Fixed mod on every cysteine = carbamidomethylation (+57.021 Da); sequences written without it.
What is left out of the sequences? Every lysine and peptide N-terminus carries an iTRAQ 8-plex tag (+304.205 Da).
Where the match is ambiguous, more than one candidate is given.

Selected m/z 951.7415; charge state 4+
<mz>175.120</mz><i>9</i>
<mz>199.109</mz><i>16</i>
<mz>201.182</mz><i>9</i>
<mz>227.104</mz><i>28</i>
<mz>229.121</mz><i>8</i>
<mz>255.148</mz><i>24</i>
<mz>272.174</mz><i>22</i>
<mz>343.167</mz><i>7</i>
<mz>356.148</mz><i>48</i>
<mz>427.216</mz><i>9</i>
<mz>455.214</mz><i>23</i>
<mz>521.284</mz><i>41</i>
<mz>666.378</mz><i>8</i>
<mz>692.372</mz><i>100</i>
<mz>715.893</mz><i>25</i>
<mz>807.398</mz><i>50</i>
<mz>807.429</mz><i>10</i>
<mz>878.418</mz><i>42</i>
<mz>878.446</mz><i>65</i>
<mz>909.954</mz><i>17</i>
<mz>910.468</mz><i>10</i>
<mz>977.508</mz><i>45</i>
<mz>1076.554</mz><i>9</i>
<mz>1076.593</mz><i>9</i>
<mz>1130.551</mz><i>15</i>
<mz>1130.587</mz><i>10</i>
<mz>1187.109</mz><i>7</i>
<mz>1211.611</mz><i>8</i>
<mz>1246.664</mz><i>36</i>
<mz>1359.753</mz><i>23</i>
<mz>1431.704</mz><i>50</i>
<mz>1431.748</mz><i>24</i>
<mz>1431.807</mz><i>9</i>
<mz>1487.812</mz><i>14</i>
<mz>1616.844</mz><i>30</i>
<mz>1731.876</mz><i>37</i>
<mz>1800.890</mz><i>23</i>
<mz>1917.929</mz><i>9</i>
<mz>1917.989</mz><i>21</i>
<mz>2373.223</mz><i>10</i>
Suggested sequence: TDSRPSIANLAGEN[Deamidated]SVIDNLPEEVVAN[Deamidated]SYGLPR
Confidence: 0.95
PTMs: deamidation on N14 and deamidation on N27 | Theoretical neutral mass: 3802.9168 Da | Precursor error: +5.3 ppm | Intensity explained: 86% | Bond coverage: 18 of 32 | Order taken from the database: T1-D2, S3-N9, I17-N19, P21-E23, S28-L31
Fragment matches: 175.120 y1, 199.109 internal PE-CO, 227.104 internal PE, 255.148 y2-NH3, 272.174 y2, 356.148 internal PEE, 455.214 internal PEEV, 521.284 b2, 692.372 y6, 715.893 b11²⁺, 807.398 y7, 878.418 y16-H2O²⁺, 878.446 y8, 909.954 b15²⁺, 977.508 y9, 1076.593 y10, 1130.587 b19²⁺, 1187.109 b20²⁺, 1246.664 b9, 1359.753 b10, 1431.704 y13, 1487.812 b12, 1616.844 b13, 1731.876 b14, 1800.890 b15-H2O, 1917.989 b16, 2373.223 b20

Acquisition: Source organism: Arachis hypogaea. Sample conditions: run type: fraction series; material: shell; extract: high-pH reversed-phase peptide fraction; itraq channels: mixed treatment conditions. The proteins were cleaved with trypsin. The instrument used was TripleTOF 5600.